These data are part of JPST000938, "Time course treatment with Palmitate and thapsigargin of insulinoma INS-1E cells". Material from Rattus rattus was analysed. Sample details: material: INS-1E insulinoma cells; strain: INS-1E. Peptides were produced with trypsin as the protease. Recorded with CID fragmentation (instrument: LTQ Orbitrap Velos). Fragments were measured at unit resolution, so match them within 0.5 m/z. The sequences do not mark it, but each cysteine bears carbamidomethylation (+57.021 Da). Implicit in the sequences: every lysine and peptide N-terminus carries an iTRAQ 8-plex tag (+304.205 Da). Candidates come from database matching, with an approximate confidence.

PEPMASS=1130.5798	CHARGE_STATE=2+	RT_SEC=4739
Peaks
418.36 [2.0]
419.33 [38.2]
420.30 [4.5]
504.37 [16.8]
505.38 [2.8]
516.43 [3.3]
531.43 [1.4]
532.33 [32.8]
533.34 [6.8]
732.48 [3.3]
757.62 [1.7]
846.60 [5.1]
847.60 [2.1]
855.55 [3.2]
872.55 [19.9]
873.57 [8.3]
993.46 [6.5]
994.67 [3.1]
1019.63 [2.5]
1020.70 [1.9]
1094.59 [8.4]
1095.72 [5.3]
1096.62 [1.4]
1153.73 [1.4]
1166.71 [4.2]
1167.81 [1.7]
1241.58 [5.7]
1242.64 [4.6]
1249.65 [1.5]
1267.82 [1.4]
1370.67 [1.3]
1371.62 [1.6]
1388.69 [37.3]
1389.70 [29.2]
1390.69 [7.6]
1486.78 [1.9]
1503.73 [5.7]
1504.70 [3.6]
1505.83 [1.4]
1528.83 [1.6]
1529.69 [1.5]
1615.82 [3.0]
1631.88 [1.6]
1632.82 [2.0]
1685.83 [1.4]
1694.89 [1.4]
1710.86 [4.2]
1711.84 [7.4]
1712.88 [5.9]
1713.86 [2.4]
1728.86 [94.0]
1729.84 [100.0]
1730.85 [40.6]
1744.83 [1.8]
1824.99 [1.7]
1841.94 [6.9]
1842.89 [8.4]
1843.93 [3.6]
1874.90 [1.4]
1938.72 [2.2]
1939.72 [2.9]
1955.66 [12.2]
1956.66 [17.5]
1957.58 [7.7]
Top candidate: NIPQDFFTFNSEEIVR (confidence 0.99)
Modified residues: only the fixed ones; Formula: C96[13C]7H154N25[15N]O31; Calculated monoisotopic mass: 2259.1479 Da; Precursor mass error: -1.2 ppm; Intensity explained: 80%; Bond coverage: 11 of 15; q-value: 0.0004; Protein: Ectonucleotide pyrophosphatase/phosphodiesterase family member 3 (Enpp3, P97675); Position in protein: 410-425; Observed mass: 2259.145 Da; Order not shown by the fragments: P3-Q4, E13-R16
Annotation: 516.43 y4, 732.48 y6 +SE, 846.60 y7 +N, 993.46 y8 +F, 1094.59 y9 +T, 1241.58 y10 +F, 1388.69 y11 +F, 1503.73 y12 +D, 1728.86 y14 +PQ, 1841.94 y15 +I, 419.33 b1 +N, 532.33 b2 +I, 872.55 b5 +PQD, 1019.63 b6 +F, 1166.71 b7 +F, 1528.83 b10 +TFN, 1615.82 b11 +S, 1744.83 b12 +E, 1370.67 y11-H2O, 1710.86 y14-H2O, 1711.84 y14-NH3, 855.55 b5-NH3, 1249.65 b8-H2O, 504.37 a2, 420.30 b1+i, 533.34 b2+i, 847.60 y7+i, 873.57 b5+i, 1020.70 b6+i, 1095.72 y9+i, 1167.81 b7+i, 1242.64 y10+i, 1389.70 y11+i, 1504.70 y12+i, 1529.69 b10+i, 1712.88 y14-NH3+i, 1729.84 y14+i, 1842.89 y15+i